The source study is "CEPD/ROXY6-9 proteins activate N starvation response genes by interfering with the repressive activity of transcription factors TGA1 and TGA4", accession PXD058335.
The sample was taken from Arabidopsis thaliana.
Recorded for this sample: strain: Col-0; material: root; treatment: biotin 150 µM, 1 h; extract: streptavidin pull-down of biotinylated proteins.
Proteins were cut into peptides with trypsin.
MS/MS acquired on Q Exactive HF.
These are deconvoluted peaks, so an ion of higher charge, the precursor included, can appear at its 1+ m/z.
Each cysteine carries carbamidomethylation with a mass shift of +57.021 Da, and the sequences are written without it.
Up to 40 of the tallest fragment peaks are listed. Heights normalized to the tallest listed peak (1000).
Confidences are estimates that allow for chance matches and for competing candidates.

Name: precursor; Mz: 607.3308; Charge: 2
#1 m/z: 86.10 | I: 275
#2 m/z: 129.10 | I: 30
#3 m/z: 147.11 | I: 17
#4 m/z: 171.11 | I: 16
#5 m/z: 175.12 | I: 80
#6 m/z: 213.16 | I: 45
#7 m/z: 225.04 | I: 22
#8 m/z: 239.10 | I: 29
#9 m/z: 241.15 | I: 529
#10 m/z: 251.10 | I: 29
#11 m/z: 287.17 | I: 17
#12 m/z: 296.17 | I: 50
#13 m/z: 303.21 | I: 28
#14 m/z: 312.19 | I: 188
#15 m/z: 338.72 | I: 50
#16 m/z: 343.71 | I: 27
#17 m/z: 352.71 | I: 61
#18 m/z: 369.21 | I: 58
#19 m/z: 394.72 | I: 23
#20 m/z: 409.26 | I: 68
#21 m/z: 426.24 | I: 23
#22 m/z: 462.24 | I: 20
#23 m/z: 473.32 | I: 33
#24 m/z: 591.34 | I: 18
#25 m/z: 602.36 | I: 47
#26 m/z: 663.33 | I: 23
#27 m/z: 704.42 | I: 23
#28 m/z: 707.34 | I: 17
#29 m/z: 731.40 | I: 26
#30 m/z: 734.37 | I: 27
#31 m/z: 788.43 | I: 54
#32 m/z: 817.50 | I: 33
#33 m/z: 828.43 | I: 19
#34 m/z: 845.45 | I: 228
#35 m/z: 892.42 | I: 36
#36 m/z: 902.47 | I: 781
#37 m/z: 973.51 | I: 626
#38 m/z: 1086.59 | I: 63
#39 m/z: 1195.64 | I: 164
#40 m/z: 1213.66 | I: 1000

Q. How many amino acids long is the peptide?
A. It contains 12 residues.

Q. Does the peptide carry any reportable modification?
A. Yes, it has formylation on the N-terminus.

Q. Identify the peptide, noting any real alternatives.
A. [Formyl]-VLAGGGEEAVKR, probability 85% or something unlisted, probability 15%

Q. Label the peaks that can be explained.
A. 175.12 [y1+] | 303.21 [y2+] | 473.32 [y4+] | 602.36 [y5+] | 731.40 [y6+] | 788.43 [y7+] | 394.72 [y7++] | 845.45 [y8+] | 902.47 [y9+] | 973.51 [y10+] | 1086.59 [y11+] | 241.15 [b2+] | 312.19 [b3+] | 369.21 [b4+] | 426.24 [b5+] | 828.43 [y8-NH3+] | 213.16 [a2+] | 1213.66 [parent+] | 171.11 [int AV] | 86.10 [Imm-L/I]

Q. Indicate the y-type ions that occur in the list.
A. y1, y2, y4, y5, y6, y7, y8, y9, y10 and y11.

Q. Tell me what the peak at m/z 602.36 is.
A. m/z 602.36, ion y5+, the last 5 residues (EAVKR), charge 1+.

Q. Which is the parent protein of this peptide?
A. Methylcrotonoyl-CoA carboxylase beta chain, mitochondrial (MCCB, Q9LDD8), residues 82 to 93; number of other genes with the same peptide: 1.

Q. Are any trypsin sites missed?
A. Count: 1. Location: after K11.